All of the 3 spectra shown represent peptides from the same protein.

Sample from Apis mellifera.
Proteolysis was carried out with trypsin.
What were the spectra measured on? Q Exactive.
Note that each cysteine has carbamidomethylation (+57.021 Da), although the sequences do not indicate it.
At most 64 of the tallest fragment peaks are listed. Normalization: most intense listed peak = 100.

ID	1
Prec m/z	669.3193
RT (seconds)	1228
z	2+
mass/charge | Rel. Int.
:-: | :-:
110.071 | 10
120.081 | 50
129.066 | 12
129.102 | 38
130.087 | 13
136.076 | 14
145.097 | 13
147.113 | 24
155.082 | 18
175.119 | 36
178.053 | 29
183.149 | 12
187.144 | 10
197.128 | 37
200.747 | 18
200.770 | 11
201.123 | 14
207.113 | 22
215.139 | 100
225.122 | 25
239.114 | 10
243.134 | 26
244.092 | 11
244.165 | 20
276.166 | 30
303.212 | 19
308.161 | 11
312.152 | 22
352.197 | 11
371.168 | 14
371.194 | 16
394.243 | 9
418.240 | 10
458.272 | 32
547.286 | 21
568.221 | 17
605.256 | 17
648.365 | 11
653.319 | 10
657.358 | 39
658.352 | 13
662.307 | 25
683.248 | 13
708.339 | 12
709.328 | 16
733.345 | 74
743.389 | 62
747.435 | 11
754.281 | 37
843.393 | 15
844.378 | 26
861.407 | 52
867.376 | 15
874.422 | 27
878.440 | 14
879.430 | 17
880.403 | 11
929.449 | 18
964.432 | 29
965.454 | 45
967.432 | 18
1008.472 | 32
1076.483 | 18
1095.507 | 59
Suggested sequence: ELSFQADEDRK - 99%
Labelled peaks: 120.081 F immonium | 129.102 y1-H2O | 130.087 y1-NH3 | 147.113 y1 | 215.139 a2 | 225.122 b2-H2O | 243.134 b2 | 303.212 y2 | 312.152 b3-H2O | 418.240 y3 | 547.286 y4 | 662.307 y5 | 733.345 y6 | 843.393 y7-H2O | 844.378 y7-NH3 | 861.407 y7 | 1008.472 y8 | 1095.507 y9

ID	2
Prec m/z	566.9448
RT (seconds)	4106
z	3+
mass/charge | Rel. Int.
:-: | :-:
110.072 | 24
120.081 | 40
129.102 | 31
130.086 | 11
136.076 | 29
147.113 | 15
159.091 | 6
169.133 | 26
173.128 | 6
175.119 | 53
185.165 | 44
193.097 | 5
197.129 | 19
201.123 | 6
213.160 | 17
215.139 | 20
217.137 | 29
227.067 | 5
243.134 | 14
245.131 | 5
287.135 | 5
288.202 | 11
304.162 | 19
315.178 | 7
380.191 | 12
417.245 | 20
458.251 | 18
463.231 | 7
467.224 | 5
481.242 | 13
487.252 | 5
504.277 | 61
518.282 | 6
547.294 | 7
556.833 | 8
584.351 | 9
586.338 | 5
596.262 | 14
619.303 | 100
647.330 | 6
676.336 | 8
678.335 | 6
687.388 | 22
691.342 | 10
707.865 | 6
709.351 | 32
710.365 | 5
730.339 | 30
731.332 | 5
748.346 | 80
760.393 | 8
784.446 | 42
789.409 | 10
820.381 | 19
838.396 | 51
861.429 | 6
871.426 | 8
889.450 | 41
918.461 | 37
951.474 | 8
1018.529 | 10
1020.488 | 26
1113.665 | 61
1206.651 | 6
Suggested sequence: LEHTLDELEDSLER - 99%
Labelled peaks: 110.072 H immonium | 173.128 int(SL-CO) | 175.119 y1 | 201.123 int(SL) | 215.139 a2 | 243.134 b2 | 287.135 y2-NH3 | 304.162 y2 | 380.191 b3 | 417.245 y3 | 463.231 b4-H2O | 467.224 int(HTLD) | 481.242 b4 | 487.252 y4-NH3 | 504.277 y4 | 619.303 y5 | 691.342 b6-H2O | 709.351 b6 | 730.339 y6-H2O | 748.346 y6 | 820.381 b7-H2O | 838.396 b7 | 861.429 y7 | 951.474 b8

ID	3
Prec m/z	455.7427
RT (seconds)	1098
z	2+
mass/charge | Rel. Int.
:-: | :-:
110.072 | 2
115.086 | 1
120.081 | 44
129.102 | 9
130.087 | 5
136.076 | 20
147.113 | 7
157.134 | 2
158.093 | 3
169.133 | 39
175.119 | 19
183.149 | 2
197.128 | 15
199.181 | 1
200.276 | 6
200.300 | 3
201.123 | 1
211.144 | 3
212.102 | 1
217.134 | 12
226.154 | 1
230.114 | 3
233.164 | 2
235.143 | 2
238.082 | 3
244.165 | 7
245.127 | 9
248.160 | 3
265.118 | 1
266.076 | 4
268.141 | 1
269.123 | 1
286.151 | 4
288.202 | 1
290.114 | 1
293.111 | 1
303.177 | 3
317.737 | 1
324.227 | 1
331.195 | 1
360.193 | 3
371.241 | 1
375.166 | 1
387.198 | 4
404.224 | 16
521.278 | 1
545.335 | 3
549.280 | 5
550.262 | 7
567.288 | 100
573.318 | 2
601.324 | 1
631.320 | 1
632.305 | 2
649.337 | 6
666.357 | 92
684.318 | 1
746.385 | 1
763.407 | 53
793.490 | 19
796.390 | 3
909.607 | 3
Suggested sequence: FPVYTQR - 99%
Labelled peaks: 120.081 F immonium | 136.076 Y immonium | 158.093 y1-NH3 | 169.133 int(PV-CO) | 175.119 y1 | 197.128 int(PV) | 212.102 int(TQ-H2O) | 217.134 a2 | 230.114 int(TQ) | 245.127 b2 | 265.118 int(YT) | 286.151 y2-NH3 | 303.177 y2 | 360.193 int(PVY) | 387.198 y3-NH3 | 404.224 y3 | 549.280 y4-H2O | 550.262 y4-NH3 | 567.288 y4 | 666.357 y5 | 746.385 y6-NH3 | 763.407 y6

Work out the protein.
Myosin heavy chain, muscle isoform X13 (LOC409843, A0A7M7IMM0).